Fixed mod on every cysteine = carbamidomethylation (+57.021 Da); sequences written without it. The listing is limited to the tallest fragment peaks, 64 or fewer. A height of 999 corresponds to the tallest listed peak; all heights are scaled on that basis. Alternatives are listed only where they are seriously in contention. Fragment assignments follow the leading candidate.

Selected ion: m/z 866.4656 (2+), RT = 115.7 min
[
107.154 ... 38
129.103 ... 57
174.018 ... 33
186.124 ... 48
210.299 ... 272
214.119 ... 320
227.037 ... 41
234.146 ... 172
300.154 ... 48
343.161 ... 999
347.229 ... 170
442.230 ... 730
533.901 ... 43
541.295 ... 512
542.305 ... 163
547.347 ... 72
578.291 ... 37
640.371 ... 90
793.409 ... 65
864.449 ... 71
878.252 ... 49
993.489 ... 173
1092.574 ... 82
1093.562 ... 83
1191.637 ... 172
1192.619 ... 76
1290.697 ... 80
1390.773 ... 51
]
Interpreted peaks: {"234.146": "y2 +SK", "347.229": "y3 +L", "547.347": "y5 +SI", "793.409": "y7 +MD", "864.449": "y8 +A", "993.489": "y9 +E", "1092.574": "y10 +V", "1191.637": "y11 +V", "1290.697": "y12 +V", "214.119": "b2 +(carb)-GL", "343.161": "b3 +E", "442.230": "b4 +V", "541.295": "b5 +V", "640.371": "b6 +V", "129.103": "y1-H2O", "186.124": "a2", "300.154": "internal VEA"}
Call: (carb)-GLEVVVVEAMDSILSK 90%
Chemical formula: C75H130N18O26S; Monoisotopic mass: 1730.9124 Da; Precursor error: +2.4 ppm; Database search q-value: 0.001; Protein: Oxidoreductase (CD630_16230, Q186H7); Location: 618-633

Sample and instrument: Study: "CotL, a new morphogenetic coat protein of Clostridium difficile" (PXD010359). The sample was taken from Clostridioides difficile 630. Sample conditions: strain: 630; material: spores; extract: total spore proteins, urea 8 M. Cleavage enzyme: trypsin. Data were collected with HCD fragmentation on Q Exactive HF.